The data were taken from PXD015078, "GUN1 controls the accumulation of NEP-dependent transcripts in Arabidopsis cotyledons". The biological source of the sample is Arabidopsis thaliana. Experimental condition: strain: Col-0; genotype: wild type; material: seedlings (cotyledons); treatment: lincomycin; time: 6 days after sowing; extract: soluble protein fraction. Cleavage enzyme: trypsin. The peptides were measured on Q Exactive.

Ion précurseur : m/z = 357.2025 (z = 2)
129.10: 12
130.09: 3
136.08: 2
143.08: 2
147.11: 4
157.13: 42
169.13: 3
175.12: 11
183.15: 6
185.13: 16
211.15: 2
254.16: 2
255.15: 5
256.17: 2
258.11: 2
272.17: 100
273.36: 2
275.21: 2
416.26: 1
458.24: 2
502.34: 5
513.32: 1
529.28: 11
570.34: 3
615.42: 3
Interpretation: ALAADPR - 0.95
Elemental formula: C30H52N10O10; Theoretical neutral mass: 712.3868 Da; Intensity explained: 80%; Backbone bonds with an ion: 4 of 6; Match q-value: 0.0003; Organism: Arabidopsis thaliana; Residues whose order the peaks leave open: A1-L2, A4-D5
Peak assignments: {"y1": 175.12, "y2": 272.17, "y4": 458.24, "y5": 529.28, "b2": 185.13, "b3": 256.17, "y2-H2O": 254.16, "y2-NH3": 255.15, "a2": 157.13, "AA internal": 143.08, "AAD internal": 258.11}